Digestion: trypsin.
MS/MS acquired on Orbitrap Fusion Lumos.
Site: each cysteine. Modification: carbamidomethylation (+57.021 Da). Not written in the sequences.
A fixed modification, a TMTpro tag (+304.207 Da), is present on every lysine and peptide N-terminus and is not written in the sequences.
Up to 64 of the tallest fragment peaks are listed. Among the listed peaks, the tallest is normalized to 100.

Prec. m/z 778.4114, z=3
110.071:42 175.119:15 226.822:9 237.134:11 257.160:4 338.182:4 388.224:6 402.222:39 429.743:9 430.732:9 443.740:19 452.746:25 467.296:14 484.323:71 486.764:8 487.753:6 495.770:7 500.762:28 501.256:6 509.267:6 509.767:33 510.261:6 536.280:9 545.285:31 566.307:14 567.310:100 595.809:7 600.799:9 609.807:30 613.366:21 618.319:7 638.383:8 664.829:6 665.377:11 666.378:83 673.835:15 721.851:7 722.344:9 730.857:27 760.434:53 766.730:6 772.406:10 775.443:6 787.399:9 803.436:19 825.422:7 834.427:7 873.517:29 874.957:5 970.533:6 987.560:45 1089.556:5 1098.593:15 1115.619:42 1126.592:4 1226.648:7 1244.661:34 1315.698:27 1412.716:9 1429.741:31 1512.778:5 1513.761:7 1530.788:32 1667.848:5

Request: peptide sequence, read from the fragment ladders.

The precursor appears at m/z 778.4114 with charge 3+; its neutral mass is 2332.212 Da.

y ladder, read from the C-terminal end, beginning with water plus a proton (19.018):
y1 175.119: +156.101 = R
y ion 484.323: +309.204 = a gap, left open
y ion 613.366: +129.043 = E
y ion 760.434: +147.068 = F
y ion 873.517: +113.083 = L/I
y ion 987.560: +114.043 = N
y ion 1115.619: +128.059 = Q
y ion 1244.661: +129.042 = E
y ion 1315.698: +71.037 = A
y ion 1429.741: +114.043 = N
y ion 1530.788: +101.047 = T
y ion 1667.848: +137.060 = H
From the last y ion to the intact peptide (MH+): 665.37 = a gap, left open

b ions, from the N-terminus, starting at a proton (1.007):
b2 567.310: +566.303 = maybe D + F, or M + M, after taking off the terminal +304.21; order not shown
b3 666.378: +99.068 = V
b4 803.436: +137.058 = H
b ion 1089.556: +286.120 = a gap, left open

Sequence with mass gaps: [gap 566.303]VHTNAEQNLFE[gap 309.204]R. L = Leu or Ile.

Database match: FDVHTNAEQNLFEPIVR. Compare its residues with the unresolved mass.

- [TMTpro]-FD: calculated 566.303, observed 566.303
- PIV: calculated 309.205, observed 309.204
Total: 2332.214 Da calculated, 2332.212 Da from the precursor.

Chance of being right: 0.99
What each peak is: {"b2": 567.310, "b3": 666.378, "y4": 484.323, "y6": 760.434, "y8": 987.560, "y9": 1115.619, "immonium H": 110.071, "b4(2+)": 402.222, "y10": 1244.661, "b6(2+)": 509.767, "y13": 1530.788, "y12": 1429.741, "b7(2+)": 545.285, "b8(2+)": 609.807, "y7": 873.517, "b6-H2O(2+)": 500.762, "y11": 1315.698, "b10(2+)": 730.857, "b5(2+)": 452.746, "y5": 613.366, "b4": 803.436, "b5-H2O(2+)": 443.740, "y1": 175.119, "y9-NH3": 1098.593, "b9(2+)": 673.835, "y4-NH3": 467.296, "internal VH": 237.134, "precursor-H2O(3+)": 772.406, "b10-NH3(2+)": 722.344, "b7-H2O(2+)": 536.280, "b11(2+)": 787.399, "y12-NH3": 1412.716, "b8-H2O(2+)": 600.799, "a3": 638.383, "y14-H2O(2+)": 825.422, "y13-NH3": 1513.761, "b10-H2O(2+)": 721.851, "y14(2+)": 834.427, "y10-H2O": 1226.648, "b9-H2O(2+)": 664.829, "a4": 775.443, "b6-NH3(2+)": 501.256, "y8-NH3": 970.533, "b7": 1089.556, "y15-H2O(2+)": 874.957, "y14": 1667.848, "y13-H2O": 1512.778, "y2-NH3": 257.160, "internal VHT": 338.182}